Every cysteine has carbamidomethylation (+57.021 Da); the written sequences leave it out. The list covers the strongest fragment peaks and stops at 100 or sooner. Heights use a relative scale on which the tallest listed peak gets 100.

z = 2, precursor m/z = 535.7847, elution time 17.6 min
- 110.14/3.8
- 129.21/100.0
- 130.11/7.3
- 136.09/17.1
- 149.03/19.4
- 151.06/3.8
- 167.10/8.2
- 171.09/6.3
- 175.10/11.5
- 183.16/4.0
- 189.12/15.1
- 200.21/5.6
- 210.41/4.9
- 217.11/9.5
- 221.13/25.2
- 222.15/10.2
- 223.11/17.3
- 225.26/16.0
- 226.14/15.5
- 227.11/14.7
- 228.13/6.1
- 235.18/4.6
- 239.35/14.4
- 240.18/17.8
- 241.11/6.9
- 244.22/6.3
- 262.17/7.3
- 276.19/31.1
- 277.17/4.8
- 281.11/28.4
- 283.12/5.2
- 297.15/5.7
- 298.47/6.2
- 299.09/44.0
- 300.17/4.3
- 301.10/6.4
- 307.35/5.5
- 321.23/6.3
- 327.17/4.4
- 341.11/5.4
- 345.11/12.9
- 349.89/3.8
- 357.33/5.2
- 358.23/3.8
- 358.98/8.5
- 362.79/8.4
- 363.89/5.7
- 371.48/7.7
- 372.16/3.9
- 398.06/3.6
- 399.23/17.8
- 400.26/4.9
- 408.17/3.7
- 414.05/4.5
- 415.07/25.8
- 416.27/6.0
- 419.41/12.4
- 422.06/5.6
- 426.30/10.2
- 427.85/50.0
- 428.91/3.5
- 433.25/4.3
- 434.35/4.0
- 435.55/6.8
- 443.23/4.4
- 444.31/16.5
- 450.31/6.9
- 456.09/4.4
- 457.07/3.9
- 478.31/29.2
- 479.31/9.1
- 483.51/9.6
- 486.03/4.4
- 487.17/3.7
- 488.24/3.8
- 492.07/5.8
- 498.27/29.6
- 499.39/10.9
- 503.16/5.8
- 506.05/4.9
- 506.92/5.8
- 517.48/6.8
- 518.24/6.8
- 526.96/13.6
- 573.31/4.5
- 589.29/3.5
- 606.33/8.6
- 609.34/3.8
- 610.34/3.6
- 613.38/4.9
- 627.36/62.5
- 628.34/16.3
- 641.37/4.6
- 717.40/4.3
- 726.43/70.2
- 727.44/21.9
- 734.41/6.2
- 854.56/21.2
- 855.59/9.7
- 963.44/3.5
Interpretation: SEKVEVHSR (prob. 99%)
Modifications: none
Molecular formula: C44H75N15O16
Monoisotopic mass: 1069.5516 Da
Matched intensity: 36%
Bonds covered: 7 of 8
Stretches of unproven order: S1-E2
Identified fragments:
m/z 110.14: immonium H
m/z 175.10: y1
m/z 189.12: a2
m/z 217.11: b2
m/z 244.22: y2-H2O
m/z 262.17: y2
m/z 327.17: b3-H2O
m/z 345.11: b3
m/z 399.23: y3
m/z 400.26: y3+i
m/z 426.30: b4-H2O
m/z 427.85: y7(2+)
m/z 444.31: b4
m/z 498.27: y4
m/z 499.39: y4+i
m/z 526.96: prec-H2O(2+)
m/z 573.31: b5
m/z 609.34: y5-H2O
m/z 627.36: y5
m/z 628.34: y5+i
m/z 726.43: y6
m/z 727.44: y6+i
m/z 854.56: y7
m/z 855.59: y7+i

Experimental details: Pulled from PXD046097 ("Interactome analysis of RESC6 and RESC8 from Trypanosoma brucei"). The sample was sourced from Trypanosoma brucei. The study asks how the organizer protein RESC14 shapes protein interactions within the RNA editing substrate binding complex in Trypanosoma brucei mitochondria. RESC6 and RESC8 were TurboID-tagged in a RESC14 RNAi background, biotinylated mitochondrial proteins were pulled down with streptavidin, and the parental 29-13 cells served as the negative control. Proteins were digested with trypsin. Peptides were fragmented with HCD and the spectra were recorded on Orbitrap Fusion Lumos. Fragments were measured at unit resolution, so match them within 0.5 m/z.